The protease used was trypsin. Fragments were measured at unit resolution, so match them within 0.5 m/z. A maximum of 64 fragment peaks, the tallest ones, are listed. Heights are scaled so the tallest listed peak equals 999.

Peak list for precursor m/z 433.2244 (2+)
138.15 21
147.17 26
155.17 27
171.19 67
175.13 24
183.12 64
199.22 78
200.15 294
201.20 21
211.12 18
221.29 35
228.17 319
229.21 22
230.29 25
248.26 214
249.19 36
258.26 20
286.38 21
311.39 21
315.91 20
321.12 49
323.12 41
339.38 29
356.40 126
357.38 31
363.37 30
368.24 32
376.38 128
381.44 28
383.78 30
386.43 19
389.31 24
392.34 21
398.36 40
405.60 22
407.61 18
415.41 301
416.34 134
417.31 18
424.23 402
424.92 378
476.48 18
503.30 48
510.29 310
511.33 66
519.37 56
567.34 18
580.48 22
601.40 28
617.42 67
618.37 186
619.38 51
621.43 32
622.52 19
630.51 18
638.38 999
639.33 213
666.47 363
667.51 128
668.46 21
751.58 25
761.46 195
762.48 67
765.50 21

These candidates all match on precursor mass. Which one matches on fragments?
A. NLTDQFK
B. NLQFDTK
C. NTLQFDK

Candidate B: NLQFDTK. The counts of b and y ions that match are 5 for A, 11 for B and 3 for C.

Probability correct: 0.99
Fragment annotation: 147.17 (y1); 200.15 (a2); 211.12 (b2-NH3); 228.17 (b2); 230.29 (y2-H2O); 248.26 (y2); 339.38 (b3-NH3); 356.40 (b3); 357.38 (b3 M+1); 363.37 (y3); 376.38 (y6++); 424.23 (parent-H2O++); 503.30 (b4); 510.29 (y4); 511.33 (y4 M+1); 601.40 (b5-NH3); 618.37 (b5); 619.38 (b5 M+1); 621.43 (y5-NH3); 638.38 (y5); 639.33 (y5 M+1)